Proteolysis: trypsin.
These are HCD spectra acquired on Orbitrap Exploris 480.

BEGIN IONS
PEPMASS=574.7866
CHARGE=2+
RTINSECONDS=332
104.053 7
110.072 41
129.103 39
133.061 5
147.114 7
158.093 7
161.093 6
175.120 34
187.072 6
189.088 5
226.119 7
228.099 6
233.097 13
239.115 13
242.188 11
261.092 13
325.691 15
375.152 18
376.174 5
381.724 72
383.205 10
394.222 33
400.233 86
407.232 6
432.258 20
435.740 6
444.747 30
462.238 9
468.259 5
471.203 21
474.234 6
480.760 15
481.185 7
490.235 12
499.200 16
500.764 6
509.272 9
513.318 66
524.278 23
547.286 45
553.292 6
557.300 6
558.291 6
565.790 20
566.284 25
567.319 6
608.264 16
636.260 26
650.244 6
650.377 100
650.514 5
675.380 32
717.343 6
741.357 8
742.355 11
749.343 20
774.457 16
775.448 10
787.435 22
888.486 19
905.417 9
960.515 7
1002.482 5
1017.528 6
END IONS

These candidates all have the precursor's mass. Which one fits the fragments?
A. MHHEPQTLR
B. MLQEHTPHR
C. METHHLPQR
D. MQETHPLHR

C, that is, METHHLPQR. Matches among the b and y ions: 3 for A, 3 for B, 15 for C and 3 for D.

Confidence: very high
What each peak is: 175.120 -> y1+ | 400.233 -> y3+ | 513.318 -> y4+ | 650.377 -> y5+ | 325.691 -> y5++ | 787.435 -> y6+ | 394.222 -> y6++ | 888.486 -> y7+ | 444.747 -> y7++ | 1017.528 -> y8+ | 509.272 -> y8++ | 261.092 -> b2+ | 499.200 -> b4+ | 636.260 -> b5+ | 749.343 -> b6+ | 158.093 -> y1-NH3+ | 383.205 -> y3-NH3+ | 435.740 -> y7-H2O++ | 481.185 -> b4-H2O+ | 233.097 -> a2+ | 471.203 -> a4+ | 608.264 -> a5+ | 226.119 -> internal PQ | 239.115 -> internal TH | 376.174 -> internal THH | 104.053 -> Imm-M | 110.072 -> Imm-H
Probable second peptide in the scan: STGEVVINSSR, 2+, precursor 574.80. Ions: 189.088 -> b2+ | 375.152 -> b4+ | 675.380 -> y6+ | 774.457 -> y7+ | 960.515 -> y9+